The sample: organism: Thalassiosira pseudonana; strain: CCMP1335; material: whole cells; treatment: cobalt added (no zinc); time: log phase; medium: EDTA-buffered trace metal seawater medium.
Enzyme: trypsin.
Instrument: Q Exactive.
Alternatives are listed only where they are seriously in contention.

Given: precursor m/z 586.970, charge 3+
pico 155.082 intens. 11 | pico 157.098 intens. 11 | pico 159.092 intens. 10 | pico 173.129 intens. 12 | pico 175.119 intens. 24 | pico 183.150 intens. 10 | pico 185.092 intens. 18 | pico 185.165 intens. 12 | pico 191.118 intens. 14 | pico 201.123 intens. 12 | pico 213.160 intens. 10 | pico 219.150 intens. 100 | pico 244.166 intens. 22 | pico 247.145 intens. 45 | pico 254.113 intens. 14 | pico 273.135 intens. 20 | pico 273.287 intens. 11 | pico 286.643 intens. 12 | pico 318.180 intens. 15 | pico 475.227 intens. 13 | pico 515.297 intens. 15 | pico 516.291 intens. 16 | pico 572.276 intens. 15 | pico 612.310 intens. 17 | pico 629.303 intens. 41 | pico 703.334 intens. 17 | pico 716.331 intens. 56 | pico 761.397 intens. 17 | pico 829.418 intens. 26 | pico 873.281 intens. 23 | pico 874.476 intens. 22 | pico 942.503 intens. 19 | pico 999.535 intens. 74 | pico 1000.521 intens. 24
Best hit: VFAFASHGLLSGPGNER
Confidence: very strong, 99%
PTMs: none
Formula: C79H119N23O23
Theoretical neutral mass: 1757.8849 Da
Matched intensity: 63%
Cleavages seen: 11 of 16
Order not fixed by the main ion series: V1-F2, F4-A5, S6-H7, G14-E16
What each peak is: 155.082 (int. GP), 173.129 (int. LS-CO), 175.119 (y1+), 201.123 (int. LS), 219.150 (a2+), 247.145 (b2+), 286.643 (y5++), 318.180 (b3+), 475.227 (y4+), 572.276 (y5+), 612.310 (y12++), 629.303 (y6+), 716.331 (y7+), 829.418 (y8+), 942.503 (y9+), 999.535 (y10+)